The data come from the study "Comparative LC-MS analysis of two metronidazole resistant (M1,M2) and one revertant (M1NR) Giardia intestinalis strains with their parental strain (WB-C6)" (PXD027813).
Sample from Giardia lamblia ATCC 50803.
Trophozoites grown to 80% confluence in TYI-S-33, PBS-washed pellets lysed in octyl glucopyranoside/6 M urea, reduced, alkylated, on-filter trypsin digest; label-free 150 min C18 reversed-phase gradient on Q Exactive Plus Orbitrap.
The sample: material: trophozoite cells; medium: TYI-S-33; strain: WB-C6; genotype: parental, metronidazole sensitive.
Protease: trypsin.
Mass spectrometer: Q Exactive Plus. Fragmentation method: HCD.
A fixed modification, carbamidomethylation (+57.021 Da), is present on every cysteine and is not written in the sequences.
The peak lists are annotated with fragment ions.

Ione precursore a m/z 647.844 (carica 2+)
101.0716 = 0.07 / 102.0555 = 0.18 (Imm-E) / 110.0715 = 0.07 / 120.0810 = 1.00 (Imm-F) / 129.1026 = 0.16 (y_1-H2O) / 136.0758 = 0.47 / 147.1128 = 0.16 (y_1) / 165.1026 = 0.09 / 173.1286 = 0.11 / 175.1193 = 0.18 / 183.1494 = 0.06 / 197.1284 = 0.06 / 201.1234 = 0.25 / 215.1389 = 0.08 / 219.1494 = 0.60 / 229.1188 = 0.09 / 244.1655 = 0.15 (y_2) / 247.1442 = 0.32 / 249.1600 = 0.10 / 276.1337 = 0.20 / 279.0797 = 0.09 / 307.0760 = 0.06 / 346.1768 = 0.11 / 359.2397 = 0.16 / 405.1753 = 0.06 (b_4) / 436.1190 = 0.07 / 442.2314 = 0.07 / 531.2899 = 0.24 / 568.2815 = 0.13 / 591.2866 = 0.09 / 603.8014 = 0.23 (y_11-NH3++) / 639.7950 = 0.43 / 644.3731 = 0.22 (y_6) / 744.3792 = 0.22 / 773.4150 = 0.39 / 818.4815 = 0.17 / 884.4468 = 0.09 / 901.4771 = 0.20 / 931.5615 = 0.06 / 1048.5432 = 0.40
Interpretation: AEGFFVKNGTPK, probability 90%
Modifications: none
Elemental formula: C60H91N15O17
Calculated monoisotopic mass: 1293.6717 Da
Bond coverage: 4 of 11
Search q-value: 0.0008